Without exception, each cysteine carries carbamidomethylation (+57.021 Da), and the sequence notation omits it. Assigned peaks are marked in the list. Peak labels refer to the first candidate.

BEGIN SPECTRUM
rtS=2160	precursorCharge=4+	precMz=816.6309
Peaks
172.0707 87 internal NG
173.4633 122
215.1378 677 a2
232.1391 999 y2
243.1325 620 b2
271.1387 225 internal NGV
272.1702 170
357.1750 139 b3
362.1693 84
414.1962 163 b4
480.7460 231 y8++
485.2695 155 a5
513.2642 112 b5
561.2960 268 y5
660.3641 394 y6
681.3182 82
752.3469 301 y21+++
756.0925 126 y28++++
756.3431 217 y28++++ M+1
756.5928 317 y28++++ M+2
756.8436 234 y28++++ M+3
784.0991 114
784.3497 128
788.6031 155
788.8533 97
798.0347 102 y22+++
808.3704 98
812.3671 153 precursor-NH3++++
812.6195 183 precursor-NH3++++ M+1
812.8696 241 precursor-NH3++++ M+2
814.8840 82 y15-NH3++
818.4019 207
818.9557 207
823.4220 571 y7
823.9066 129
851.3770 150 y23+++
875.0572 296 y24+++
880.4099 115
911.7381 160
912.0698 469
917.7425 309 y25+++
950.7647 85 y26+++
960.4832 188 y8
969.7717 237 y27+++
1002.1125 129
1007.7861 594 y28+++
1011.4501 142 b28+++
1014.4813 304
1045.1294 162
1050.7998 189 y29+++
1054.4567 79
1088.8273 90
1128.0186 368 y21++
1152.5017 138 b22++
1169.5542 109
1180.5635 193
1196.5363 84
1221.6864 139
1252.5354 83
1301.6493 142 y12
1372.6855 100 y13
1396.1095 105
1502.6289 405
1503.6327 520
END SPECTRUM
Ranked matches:
- IENGVQACHPTGCGHCLANGGLHYVTLDGR	99%
Mods: only the fixed ones; Elemental formula: C135H211N45O44S3; Calculated monoisotopic mass: 3262.4819 Da; Precursor error: +3.9 ppm; Explained intensity: 67%; Bond coverage: 16 of 29; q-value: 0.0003; Measured neutral mass: 3262.494 Da

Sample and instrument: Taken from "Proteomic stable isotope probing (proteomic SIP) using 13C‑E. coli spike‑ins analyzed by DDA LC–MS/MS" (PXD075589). The sample: organism: mouse gut microbiome with Escherichia coli spike-in; material: feces peptides spiked with E. coli peptides; treatment: 13C-labeled E. coli peptide spike-in; dose: 50 atom% 13C. Protease: trypsin. The measurements used Orbitrap Fusion as the mass spectrometer and HCD for fragmentation.